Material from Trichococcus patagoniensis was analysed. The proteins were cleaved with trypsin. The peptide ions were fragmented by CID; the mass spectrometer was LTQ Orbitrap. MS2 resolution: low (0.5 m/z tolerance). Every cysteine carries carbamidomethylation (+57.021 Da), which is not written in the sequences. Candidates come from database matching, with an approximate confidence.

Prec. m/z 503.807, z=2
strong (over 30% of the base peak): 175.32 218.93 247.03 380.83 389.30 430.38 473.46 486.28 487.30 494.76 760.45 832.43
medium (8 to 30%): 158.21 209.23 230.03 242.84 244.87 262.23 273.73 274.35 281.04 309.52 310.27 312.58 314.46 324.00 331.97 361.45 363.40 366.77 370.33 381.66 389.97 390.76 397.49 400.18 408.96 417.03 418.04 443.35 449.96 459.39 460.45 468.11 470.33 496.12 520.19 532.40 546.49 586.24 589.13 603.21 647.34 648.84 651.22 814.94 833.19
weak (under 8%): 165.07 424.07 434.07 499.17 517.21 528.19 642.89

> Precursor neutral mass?
The expression (m/z − 1.00728) × 2 evaluates to 1005.599 Da.

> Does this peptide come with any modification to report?
No, none to report.

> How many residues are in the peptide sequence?
Its length is 8 residues.

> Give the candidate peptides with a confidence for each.
FVLTKKDR, probability 0.99

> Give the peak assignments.
175.32 y1; 218.93 a2; 247.03 b2; 273.73 y4++; 380.83 y6++; 400.18 y3-H2O; 418.04 y3; 430.38 y7++; 494.76 prec-H2O++; 528.19 y4-H2O; 546.49 y4; 647.34 y5; 760.45 y6; 832.43 b7

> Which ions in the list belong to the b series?
b2 and b7.

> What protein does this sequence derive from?
PTS system IID component (Man family) (C8U37_10883, A0A2T5IL09), residues 10 to 17.

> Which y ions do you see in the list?
y1, y3, y4, y5, y6 and y7.

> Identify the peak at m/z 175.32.
The ion observed at m/z 175.32 is y1. It represents the last residue (R), charge 1+.